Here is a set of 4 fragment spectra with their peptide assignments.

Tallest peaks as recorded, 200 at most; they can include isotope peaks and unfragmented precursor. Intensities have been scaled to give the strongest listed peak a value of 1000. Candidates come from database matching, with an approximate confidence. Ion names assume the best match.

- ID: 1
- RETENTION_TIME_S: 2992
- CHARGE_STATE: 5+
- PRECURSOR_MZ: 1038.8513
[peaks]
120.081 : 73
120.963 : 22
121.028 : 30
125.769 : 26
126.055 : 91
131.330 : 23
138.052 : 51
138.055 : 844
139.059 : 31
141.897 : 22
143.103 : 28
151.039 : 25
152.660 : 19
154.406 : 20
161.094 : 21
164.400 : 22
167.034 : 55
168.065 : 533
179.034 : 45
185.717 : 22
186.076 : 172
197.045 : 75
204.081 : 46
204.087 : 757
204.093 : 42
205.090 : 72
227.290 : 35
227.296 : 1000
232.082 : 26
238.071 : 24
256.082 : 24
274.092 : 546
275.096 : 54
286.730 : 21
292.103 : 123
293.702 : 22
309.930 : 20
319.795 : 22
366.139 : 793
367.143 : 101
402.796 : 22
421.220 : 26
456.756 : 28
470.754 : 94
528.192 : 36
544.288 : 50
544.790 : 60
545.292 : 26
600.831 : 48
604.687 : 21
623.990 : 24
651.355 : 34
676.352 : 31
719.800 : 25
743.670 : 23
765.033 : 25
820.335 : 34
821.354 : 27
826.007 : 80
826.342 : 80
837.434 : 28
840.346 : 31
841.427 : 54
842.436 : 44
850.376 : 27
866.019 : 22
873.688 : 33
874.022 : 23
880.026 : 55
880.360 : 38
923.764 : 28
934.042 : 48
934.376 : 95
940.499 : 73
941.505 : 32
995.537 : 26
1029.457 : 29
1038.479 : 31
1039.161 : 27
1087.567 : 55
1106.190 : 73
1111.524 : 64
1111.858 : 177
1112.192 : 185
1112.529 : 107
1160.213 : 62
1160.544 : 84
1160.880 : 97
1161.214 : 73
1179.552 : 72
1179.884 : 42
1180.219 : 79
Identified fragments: 841.427 b7, 421.220 b7^2, 940.499 b8 +V, 470.754 b8^2, 1087.567 b9 +F, 544.288 b9^2, 600.831 b10^2 +L, 651.355 b11^2 +T, 837.434 b15^2, 676.352 b6-H2O, 138.055 HexNAc fragment oxonium, 168.065 HexNAc-2H2O oxonium, 186.076 HexNAc-H2O oxonium, 204.087 HexNAc oxonium, 274.092 NeuAc-H2O oxonium, 292.103 NeuAc oxonium, 366.139 HexHexNAc oxonium, 528.192 Hex2HexNAc oxonium, 1111.524 Y1^3, 1160.213 Y1+Fuc^3, 120.081 immonium F, 139.059 HexNAc fragment oxonium M+1, 205.090 HexNAc oxonium M+1, 275.096 NeuAc-H2O oxonium M+1, 367.143 HexHexNAc oxonium M+1, 544.790 b9^2 M+1, 545.292 b9^2 M+2, 842.436 b7 M+1, 941.505 b8 M+1, 1111.858 Y1^3 M+1, 1112.192 Y1^3 M+2, 1112.529 Y1^3 M+3, 1160.544 Y1+Fuc^3 M+1, 1160.880 Y1+Fuc^3 M+2, 1161.214 Y1+Fuc^3 M+3
Suggested sequence: RHAELSFVFLTDGVTGN[+2059.7349]DSLHESAHSM[+15.9949]R via the M+1 peak
How sure: probable
Theoretical neutral mass: 5188.2083 Da
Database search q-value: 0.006
Organism: Homo sapiens

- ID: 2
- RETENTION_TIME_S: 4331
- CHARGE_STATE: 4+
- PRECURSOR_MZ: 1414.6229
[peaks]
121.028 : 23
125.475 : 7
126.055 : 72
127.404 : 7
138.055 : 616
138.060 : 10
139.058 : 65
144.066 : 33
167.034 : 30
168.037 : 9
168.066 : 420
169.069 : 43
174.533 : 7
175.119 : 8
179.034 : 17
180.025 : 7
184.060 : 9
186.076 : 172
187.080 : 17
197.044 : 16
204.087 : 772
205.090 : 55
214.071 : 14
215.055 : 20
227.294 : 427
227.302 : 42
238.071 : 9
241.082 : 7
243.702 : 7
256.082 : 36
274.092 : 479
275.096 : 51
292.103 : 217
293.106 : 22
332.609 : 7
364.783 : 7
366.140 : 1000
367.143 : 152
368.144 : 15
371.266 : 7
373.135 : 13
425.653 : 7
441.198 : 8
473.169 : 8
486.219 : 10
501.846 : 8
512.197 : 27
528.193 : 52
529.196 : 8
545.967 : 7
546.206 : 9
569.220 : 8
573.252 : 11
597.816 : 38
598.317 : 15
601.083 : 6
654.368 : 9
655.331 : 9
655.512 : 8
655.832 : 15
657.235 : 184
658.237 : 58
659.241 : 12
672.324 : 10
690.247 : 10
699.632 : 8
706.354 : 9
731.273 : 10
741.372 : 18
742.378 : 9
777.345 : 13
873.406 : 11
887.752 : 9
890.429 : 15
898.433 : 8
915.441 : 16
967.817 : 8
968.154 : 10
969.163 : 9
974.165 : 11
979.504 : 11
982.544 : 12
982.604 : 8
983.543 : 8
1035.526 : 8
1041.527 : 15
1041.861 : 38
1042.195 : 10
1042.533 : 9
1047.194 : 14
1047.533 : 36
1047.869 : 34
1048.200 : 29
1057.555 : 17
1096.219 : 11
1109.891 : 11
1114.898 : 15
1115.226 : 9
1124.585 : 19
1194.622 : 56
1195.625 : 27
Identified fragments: 982.544 y8, 1194.622 y10 +PD, 597.816 y10^2, 741.372 y13^2 +ATD, 373.135 b3 +QED, 573.252 b5 +LS, 672.324 b6 +V, 915.441 b9 +GSV, 1124.585 b11-NH3, 138.055 HexNAc fragment oxonium, 144.066 HexNAc fragment oxonium, 168.066 HexNAc-2H2O oxonium, 186.076 HexNAc-H2O oxonium, 204.087 HexNAc oxonium, 366.140 HexHexNAc oxonium, 528.193 Hex2HexNAc oxonium, 979.504 Y0^3, 1047.194 Y1^3, 1114.898 Y2^3, 139.058 HexNAc fragment oxonium M+1, 169.069 HexNAc-2H2O oxonium M+1, 187.080 HexNAc-H2O oxonium M+1, 205.090 HexNAc oxonium M+1, 367.143 HexHexNAc oxonium M+1, 368.144 HexHexNAc oxonium M+2, 529.196 Hex2HexNAc oxonium M+1, 598.317 y10^2 M+1, 983.543 y8 M+1, 1047.533 Y1^3 M+1, 1047.869 Y1^3 M+2, 1048.200 Y1^3 M+3, 1115.226 Y2^3 M+1, 1195.625 y10 M+1
Suggested sequence: QEDLSVGSVLLTVNATDPDSLQHQTIR carrying about 2718 Da of N-glycan of unsettled composition, taking the precursor as the M+1 isotope peak
How sure: probable

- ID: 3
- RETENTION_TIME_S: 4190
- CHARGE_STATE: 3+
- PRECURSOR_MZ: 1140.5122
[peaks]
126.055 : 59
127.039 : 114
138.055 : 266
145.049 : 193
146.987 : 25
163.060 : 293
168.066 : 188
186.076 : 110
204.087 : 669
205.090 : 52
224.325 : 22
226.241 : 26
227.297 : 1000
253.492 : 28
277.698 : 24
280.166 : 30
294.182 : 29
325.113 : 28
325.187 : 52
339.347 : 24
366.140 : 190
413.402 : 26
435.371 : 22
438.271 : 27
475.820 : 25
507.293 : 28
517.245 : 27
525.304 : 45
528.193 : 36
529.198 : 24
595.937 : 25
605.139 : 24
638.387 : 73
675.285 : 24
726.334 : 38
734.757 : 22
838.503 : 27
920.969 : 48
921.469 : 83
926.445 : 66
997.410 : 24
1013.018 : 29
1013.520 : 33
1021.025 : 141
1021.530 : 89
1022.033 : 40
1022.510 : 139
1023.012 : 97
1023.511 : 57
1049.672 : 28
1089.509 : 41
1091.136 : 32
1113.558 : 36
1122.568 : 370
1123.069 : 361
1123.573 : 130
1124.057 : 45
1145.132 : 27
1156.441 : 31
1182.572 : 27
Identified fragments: 294.182 y2 +FK, 726.334 y6, 926.445 y8 +SL, 1089.509 y9 +Y, 920.969 y16^2, 525.304 b5, 638.387 b6 +I, 838.503 b8 +SL, 280.166 b3-H2O, 507.293 b5-H2O, 138.055 HexNAc fragment oxonium, 168.066 HexNAc-2H2O oxonium, 186.076 HexNAc-H2O oxonium, 204.087 HexNAc oxonium, 366.140 HexHexNAc oxonium, 528.193 Hex2HexNAc oxonium, 1021.025 Y0^2, 1122.568 Y1^2, 325.187 int(PIN), 438.271 int(PINI), 205.090 HexNAc oxonium M+1, 529.198 Hex2HexNAc oxonium M+1, 921.469 y16^2 M+1, 1021.530 Y0^2 M+1, 1022.033 Y0^2 M+2, 1123.069 Y1^2 M+1, 1123.573 Y1^2 M+2
Suggested sequence: LSPINISLNYSLDESTFK plus an N-glycan of composition HexNAc2Hex6 (+1378.476 Da), site not determined
How sure: probable

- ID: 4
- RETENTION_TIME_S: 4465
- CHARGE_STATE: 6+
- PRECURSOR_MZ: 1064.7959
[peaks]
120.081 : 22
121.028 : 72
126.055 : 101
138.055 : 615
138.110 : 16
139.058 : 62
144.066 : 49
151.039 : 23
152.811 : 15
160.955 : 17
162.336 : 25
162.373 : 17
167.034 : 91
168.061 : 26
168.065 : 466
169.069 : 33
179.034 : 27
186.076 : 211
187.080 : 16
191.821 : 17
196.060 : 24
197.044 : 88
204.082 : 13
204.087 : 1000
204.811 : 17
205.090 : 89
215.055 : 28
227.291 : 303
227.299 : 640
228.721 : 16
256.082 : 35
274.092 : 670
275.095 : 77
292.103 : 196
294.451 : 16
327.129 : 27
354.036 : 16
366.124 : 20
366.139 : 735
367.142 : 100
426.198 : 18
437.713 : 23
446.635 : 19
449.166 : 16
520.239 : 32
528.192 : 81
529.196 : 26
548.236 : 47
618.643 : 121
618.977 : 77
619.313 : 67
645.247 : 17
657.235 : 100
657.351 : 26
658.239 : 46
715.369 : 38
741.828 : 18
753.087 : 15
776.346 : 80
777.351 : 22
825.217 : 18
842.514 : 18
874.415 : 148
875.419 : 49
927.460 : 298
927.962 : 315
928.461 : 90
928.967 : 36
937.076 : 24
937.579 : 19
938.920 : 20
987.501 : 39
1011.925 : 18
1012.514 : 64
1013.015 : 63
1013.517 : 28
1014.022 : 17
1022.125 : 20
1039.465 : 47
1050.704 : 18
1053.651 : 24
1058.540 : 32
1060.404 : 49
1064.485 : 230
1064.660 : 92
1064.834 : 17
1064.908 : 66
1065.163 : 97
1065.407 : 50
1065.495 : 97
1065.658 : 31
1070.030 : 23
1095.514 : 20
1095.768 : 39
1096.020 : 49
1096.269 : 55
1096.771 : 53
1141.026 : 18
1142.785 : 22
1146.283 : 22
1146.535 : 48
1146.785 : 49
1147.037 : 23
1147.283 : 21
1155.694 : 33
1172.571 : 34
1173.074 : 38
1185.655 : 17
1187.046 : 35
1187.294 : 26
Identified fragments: 874.415 y8, 437.713 y8^2, 987.501 y9 +L, 1058.540 y10 +A, 657.351 y13^2 +AAL, 927.460 y18^2, 618.643 y18^3, 1012.514 y20^2 +GI, 1070.030 y21^2 +D, 449.166 b4, 548.236 b5 +V, 776.346 b7 +LD, 520.239 a5, 138.055 HexNAc fragment oxonium, 144.066 HexNAc fragment oxonium, 168.065 HexNAc-2H2O oxonium, 186.076 HexNAc-H2O oxonium, 204.087 HexNAc oxonium, 274.092 NeuAc-H2O oxonium, 292.103 NeuAc oxonium, 366.139 HexHexNAc oxonium, 528.192 Hex2HexNAc oxonium, 657.235 HexHexNAcNeuAc oxonium, 1095.514 Y1^4, 1146.283 Y2^4, 327.129 int(PDN), 426.198 int(PDNV), 120.081 immonium F, 139.058 HexNAc fragment oxonium M+1, 169.069 HexNAc-2H2O oxonium M+1, 187.080 HexNAc-H2O oxonium M+1, 205.090 HexNAc oxonium M+1, 275.095 NeuAc-H2O oxonium M+1, 367.142 HexHexNAc oxonium M+1, 529.196 Hex2HexNAc oxonium M+1, 618.977 y18^3 M+1, 619.313 y18^3 M+2, 658.239 HexHexNAcNeuAc oxonium M+1, 777.351 b7 M+1, 875.419 y8 M+1, 927.962 y18^2 M+1, 928.461 y18^2 M+2, 928.967 y18^2 M+3, 1013.015 y20^2 M+1, 1013.517 y20^2 M+2, 1014.022 y20^2 M+3, 1095.768 Y1^4 M+1, 1096.020 Y1^4 M+2, 1096.269 Y1^4 M+3, 1146.535 Y2^4 M+1, 1146.785 Y2^4 M+2, 1147.037 Y2^4 M+3
Suggested sequence: FEDGVLDPDYPRNISDGFDGIPDNVDAALALPAHSYSGR plus an N-glycan near 2206 Da; its composition is open, taking the precursor as the M+2 isotope peak
How sure: probable

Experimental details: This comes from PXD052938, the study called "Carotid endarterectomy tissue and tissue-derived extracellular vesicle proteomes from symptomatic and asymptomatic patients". Species sampled: Homo sapiens. The protease here was trypsin. Spectra were acquired by HCD fragmentation; the instrument was Orbitrap Exploris 480.